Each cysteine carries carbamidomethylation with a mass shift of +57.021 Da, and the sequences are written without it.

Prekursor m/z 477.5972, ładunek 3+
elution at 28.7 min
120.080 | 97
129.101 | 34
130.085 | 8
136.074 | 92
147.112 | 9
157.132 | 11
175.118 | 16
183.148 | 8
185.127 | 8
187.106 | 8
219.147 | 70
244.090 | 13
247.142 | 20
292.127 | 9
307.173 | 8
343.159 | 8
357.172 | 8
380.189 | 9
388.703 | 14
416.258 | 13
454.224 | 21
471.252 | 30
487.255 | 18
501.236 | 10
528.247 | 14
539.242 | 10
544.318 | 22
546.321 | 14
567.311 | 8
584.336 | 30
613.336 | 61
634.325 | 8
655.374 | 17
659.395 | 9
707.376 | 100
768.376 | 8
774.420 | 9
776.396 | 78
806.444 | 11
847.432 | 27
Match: KVDQLAYLT(-18.01)NQR (0.30)
Ions assigned: 175.12 [y1+], 613.34 [y5+], 307.17 [y5++], 776.40 [y6+], 388.70 [y6++], 847.43 [y7+], 471.25 [b4+], 584.34 [b5+], 655.37 [b6+], 380.19 [y6-NH3++], 454.22 [b4-NH3+], 567.31 [b5-NH3+], 157.13 [internal LA-CO], 185.13 [internal LA], 244.09 [internal DQ], 343.16 [internal VDQ], 357.17 [internal DQL], 136.07 [Y immonium]

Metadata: Protein cleavage by trypsin. Fragmentation: HCD; instrument: Orbitrap Exploris 480.